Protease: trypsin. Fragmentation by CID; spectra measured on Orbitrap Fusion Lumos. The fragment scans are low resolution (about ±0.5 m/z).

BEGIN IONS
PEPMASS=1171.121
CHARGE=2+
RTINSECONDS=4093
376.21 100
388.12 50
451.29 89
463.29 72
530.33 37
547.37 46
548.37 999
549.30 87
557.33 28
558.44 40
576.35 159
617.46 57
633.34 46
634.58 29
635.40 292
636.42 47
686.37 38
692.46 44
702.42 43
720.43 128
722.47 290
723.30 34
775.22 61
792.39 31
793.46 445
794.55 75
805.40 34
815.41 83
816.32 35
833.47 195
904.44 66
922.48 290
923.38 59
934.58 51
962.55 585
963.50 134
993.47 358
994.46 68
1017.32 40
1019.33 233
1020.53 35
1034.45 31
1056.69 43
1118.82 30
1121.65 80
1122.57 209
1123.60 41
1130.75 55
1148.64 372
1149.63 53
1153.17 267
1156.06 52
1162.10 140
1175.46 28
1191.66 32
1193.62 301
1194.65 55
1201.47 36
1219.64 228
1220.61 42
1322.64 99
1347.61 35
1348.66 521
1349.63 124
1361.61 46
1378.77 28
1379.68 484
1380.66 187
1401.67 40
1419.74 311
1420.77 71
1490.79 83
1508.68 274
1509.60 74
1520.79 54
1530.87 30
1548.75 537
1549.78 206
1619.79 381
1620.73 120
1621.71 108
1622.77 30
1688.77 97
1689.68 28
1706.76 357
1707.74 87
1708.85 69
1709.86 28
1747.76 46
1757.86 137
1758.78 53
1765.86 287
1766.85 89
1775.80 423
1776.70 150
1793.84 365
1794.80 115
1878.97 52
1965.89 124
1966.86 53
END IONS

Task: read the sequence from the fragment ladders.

Since the precursor at m/z 1171.121 has charge 2+, its neutral mass is 2340.227 Da.

y series, read from the C-terminus, starting from water plus a proton (19.018):
y1 451.29: +432.27 = K(+304.21)
y3 635.40: +184.11 = a gap that may be A + L/I, or P + S (this step gives no order)
y4 722.47: +87.07 = S
y5 793.46: +70.99 = A
y6 922.48: +129.02 = E
y7 993.47: +70.99 = A
y8 1122.57: +129.10 = E
y9 1193.62: +71.05 = A
y10 1322.64: +129.02 = E
y11 1379.68: +57.04 = G
y12 1508.68: +129.00 = E
y(n) 1765.86: +257.18 = a gap that may be A + W, or E + Q, or R + T (this step gives no order)
y(n) 1878.97: +113.11 = L/I
y(n) 1965.89: +86.92 = S
Delta mass, final y ion to intact peptide (MH+): 375.34 = A with the terminal +304.21

Start at 1.007 (a proton) and follow the b series from the N-terminus:
b1 376.21: +375.20 = A with the terminal +304.21
b2 463.29: +87.08 = S
b3 576.35: +113.06 = L/I
b4 633.34: +56.99 = G
b5 720.43: +87.09 = S
b6 833.47: +113.04 = L/I
b7 962.55: +129.08 = E
b(n) 1148.64: +186.09 = a gap that may be W, or A + D, or E + G, or S + V (this step gives no order)
b(n) 1219.64: +71.00 = A
b(n) 1348.66: +129.02 = E
b(n) 1419.74: +71.08 = A
b(n) 1548.75: +129.01 = E
b(n) 1619.79: +71.04 = A
b(n) 1706.76: +86.97 = S
b(n) 1793.84: +87.08 = S
Remaining mass between the last b ion and MH+ - H2O: 529.38 = a gap that may be K(+304.21) + P (this step gives no order)

The complement of y 451.29 lies 97.11 from b 1793.84: P

The matched peptide is (tmtpro)-ASLGSLEGEAEAEASSPK(tmtpro), calculated mass 2340.231 Da. The masses do not tell L from I, so that choice is not read from the ladders.

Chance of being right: 99%
Fragment matches:
b1: 376.21
y1: 451.29
b2: 463.29
y2-H2O: 530.33
y2 or a3: 548.37
b3-H2O: 558.44
b3: 576.35
y3-H2O: 617.46
b4: 633.34
y3: 635.40
y3+i: 636.42
a5: 692.46
b5-H2O: 702.42
b5: 720.43
y4: 722.47
y4+i: 723.30
y5: 793.46
y5+i: 794.55
a6: 805.40
b6-H2O: 815.41
b6-H2O+i: 816.32
b6: 833.47
y6-H2O: 904.44
y6: 922.48
y6+i: 923.38
a7: 934.58
b7: 962.55
b7+i: 963.50
y7: 993.47
y7+i: 994.46
y8: 1122.57
y8+i: 1123.60
b9: 1148.64
b9+i: 1149.63
parent-H2O²⁺: 1162.10
a10: 1191.66
y9: 1193.62
y9+i: 1194.65
b10: 1219.64
b10+i: 1220.61
y10: 1322.64
b11: 1348.66
b11+i: 1349.63
y11-H2O: 1361.61
y11: 1379.68
y11+i: 1380.66
b12-H2O: 1401.67
b12: 1419.74
b12+i: 1420.77
y12-H2O: 1490.79
y12: 1508.68
y12+i: 1509.60
a13: 1520.79
b13-H2O: 1530.87
b13: 1548.75
b13+i: 1549.78
b14: 1619.79
b14+i: 1620.73
b15-H2O: 1688.77
b15-H2O+i: 1689.68
b15: 1706.76
b15+i: 1707.74
y15-H2O: 1747.76
y15: 1765.86
y15+i: 1766.85
b16-H2O: 1775.80
b16-H2O+i: 1776.70
b16: 1793.84
b16+i: 1794.80
y16: 1878.97
y17: 1965.89
y17+i: 1966.86